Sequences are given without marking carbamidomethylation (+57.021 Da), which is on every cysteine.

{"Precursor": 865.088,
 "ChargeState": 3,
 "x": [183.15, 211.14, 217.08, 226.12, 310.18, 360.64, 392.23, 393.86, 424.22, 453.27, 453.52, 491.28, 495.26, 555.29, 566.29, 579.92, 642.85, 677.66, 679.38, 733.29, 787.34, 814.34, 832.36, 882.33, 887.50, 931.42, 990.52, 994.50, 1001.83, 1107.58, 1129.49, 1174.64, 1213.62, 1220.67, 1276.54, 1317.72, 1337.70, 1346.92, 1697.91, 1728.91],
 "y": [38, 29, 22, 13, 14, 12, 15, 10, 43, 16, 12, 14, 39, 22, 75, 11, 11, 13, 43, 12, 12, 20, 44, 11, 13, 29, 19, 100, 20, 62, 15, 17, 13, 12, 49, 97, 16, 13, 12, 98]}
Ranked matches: {"ATGQEMDVVSEEPLIEWLAANYK": "very strong"}
Mods: none | Explained intensity: 67% | Backbone bonds with an ion: 12 of 22 | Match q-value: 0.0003 | Source protein: Eukaryotic peptide chain release factor subunit 1 (SUP45, P12385) | Stretches of unproven order: A1-D7, S10-E12, E16-W17, Y22-K23
Peak assignments: y8 at 994.50, y11 at 1317.72, y5 at 566.29, y9 at 1107.58, b12 at 1276.54, b8 at 832.36, y6 at 679.38, y3 at 424.22, y4 at 495.26, int. PL-CO at 183.15, b9 at 931.42, int. PL at 211.14, int. SE at 217.08, b8-H2O at 814.34, int. EPLI at 453.27, b11-H2O at 1129.49, y2 at 310.18, b7 at 733.29, y10 at 1220.67

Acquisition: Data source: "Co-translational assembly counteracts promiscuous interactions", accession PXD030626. Origin (species): Saccharomyces cerevisiae. Recorded for this sample: material: affinity pull-down eluate. Digestion protease: trypsin. Data acquired on Orbitrap Fusion Lumos. Fragment m/z values are singly charged equivalents where a charge could be assigned, and as recorded otherwise.